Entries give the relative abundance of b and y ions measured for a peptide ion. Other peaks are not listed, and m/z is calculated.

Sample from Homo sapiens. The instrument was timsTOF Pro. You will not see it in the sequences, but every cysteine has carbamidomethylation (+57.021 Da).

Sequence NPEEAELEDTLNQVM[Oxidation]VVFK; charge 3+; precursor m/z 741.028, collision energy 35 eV
1) mz=294.181 int=0.78 [y2]
2) mz=341.146 int=0.41 [b3]
3) mz=393.250 int=0.34 [y3]
4) mz=470.188 int=0.57 [b4]
5) mz=490.765 int=0.70 [y8^2]
6) mz=492.318 int=0.66 [y4]
7) mz=541.225 int=0.09 [b5]
8) mz=547.307 int=0.89 [y9^2]
9) mz=639.353 int=0.34 [y5]
10) mz=670.268 int=0.64 [b6]
11) mz=738.422 int=0.68 [y6]
12) mz=783.352 int=0.40 [b7]
13) mz=866.480 int=0.19 [y7]
14) mz=876.448 int=0.48 [y15^2]
15) mz=912.395 int=0.52 [b8]
16) mz=980.523 int=1.00 [y8]
17) mz=1027.422 int=0.61 [b9]
18) mz=1128.469 int=0.30 [b10]
19) mz=1309.682 int=0.39 [y11]

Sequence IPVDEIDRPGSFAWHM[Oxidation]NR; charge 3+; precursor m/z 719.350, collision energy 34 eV
1) mz=211.144 int=1.00 [b2]
2) mz=310.213 int=0.49 [b3]
3) mz=380.171 int=0.80 [y5^2]
4) mz=425.239 int=0.35 [b4]
5) mz=573.256 int=0.37 [y4]
6) mz=667.366 int=0.42 [b6]
7) mz=687.828 int=0.93 [y11^2]
8) mz=745.341 int=0.41 [y12^2]
9) mz=759.336 int=0.91 [y5]
10) mz=782.393 int=0.16 [b7]
11) mz=801.883 int=0.45 [y13^2]
12) mz=830.373 int=0.33 [y6]
13) mz=866.405 int=0.60 [y14^2]
14) mz=923.918 int=0.62 [y15^2]
15) mz=973.452 int=0.53 [y16^2]
16) mz=991.465 int=0.69 [b17^2]
17) mz=1021.979 int=0.99 [y17^2]
18) mz=1092.568 int=0.50 [b10]

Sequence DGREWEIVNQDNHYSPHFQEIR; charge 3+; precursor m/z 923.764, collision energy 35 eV
1) mz=288.203 int=0.61 [y2]
2) mz=458.199 int=1.00 [b4]
3) mz=545.304 int=0.53 [y4]
4) mz=771.858 int=0.39 [y12^2]
5) mz=878.887 int=0.51 [b14^2]
6) mz=886.405 int=0.43 [b7]
7) mz=926.484 int=0.44 [y7]
8) mz=1013.516 int=0.25 [y8]
9) mz=1221.067 int=0.28 [y19^2]
10) mz=1241.544 int=0.25 [b20^2]
11) mz=1342.602 int=0.29 [b11]

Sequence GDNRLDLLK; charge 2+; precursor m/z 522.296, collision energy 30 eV
1) mz=260.197 int=0.10 [y2]
2) mz=373.281 int=0.09 [y3]
3) mz=443.200 int=0.14 [b4]
4) mz=488.308 int=0.08 [y4]
5) mz=556.284 int=0.14 [b5]
6) mz=601.392 int=0.02 [y5]
7) mz=671.311 int=1.00 [b6]
8) mz=757.493 int=0.10 [y6]
9) mz=784.395 int=0.38 [b7]
10) mz=897.479 int=0.18 [b8]

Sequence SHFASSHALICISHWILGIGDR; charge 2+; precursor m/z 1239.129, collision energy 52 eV
1) mz=372.167 int=0.57 [b3]
2) mz=517.273 int=0.75 [y5]
3) mz=743.441 int=1.00 [y7]
4) mz=754.327 int=0.71 [b7]
5) mz=825.364 int=0.70 [b8]
6) mz=929.520 int=0.33 [y8]
7) mz=1051.532 int=0.51 [b10]
8) mz=1066.579 int=0.14 [y9]
9) mz=1153.611 int=0.65 [y10]
10) mz=1266.695 int=0.59 [y11]
11) mz=1426.726 int=0.68 [y12]